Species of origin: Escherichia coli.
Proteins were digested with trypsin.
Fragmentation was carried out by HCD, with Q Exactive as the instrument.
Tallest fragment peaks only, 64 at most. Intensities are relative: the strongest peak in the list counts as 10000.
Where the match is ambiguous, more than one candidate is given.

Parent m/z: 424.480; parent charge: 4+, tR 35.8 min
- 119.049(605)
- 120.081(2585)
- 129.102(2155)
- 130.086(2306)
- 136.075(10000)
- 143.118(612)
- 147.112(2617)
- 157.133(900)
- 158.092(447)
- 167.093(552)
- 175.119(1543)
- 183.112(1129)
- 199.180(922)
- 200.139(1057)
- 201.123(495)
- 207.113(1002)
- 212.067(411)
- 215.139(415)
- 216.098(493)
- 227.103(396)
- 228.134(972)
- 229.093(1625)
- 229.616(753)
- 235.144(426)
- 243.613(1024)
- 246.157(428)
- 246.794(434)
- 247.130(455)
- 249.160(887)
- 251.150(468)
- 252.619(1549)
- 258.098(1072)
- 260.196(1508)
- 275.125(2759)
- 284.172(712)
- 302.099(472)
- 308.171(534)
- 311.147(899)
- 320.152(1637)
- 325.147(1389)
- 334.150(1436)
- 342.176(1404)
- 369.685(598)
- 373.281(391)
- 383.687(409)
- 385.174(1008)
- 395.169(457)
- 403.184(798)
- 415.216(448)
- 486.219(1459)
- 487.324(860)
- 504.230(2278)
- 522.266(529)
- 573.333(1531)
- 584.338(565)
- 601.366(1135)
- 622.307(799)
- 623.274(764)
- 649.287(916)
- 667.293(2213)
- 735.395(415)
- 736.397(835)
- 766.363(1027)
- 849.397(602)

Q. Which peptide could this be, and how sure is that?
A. HHQTYVTNLNNLIK (0.99)

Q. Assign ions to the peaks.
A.
m/z 129.10: y1-H2O
m/z 130.09: y1-NH3
m/z 136.08: immonium Y
m/z 147.11: y1
m/z 183.11: int. VT-H2O
m/z 200.14: int. NL-CO
m/z 201.12: int. VT
m/z 216.10: int. TN
m/z 228.13: int. NL
m/z 229.09: int. NN
m/z 243.61: b4-H2O 2+
m/z 247.13: a2
m/z 252.62: b4 2+
m/z 260.20: y2
m/z 275.13: b2
m/z 325.15: b5-H2O 2+
m/z 334.15: b5 2+
m/z 342.18: int. NLN
m/z 373.28: y3
m/z 383.69: b6 2+
m/z 385.17: b3-H2O
m/z 403.18: b3
m/z 486.22: b4-H2O
m/z 487.32: y4
m/z 504.23: b4
m/z 584.34: y5-NH3
m/z 601.37: y5
m/z 649.29: b5-H2O
m/z 667.29: b5
m/z 766.36: b6
m/z 849.40: b7-H2O

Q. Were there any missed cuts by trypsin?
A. No site was missed.

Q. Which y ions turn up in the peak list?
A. y1, y2, y3, y4 and y5.

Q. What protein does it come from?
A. Superoxide dismutase [Fe] (sodB, P0AGD5), residues 31 to 44.

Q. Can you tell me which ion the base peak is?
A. m/z 136.075 is assigned as immonium Y, that is, the immonium ion of tyrosine.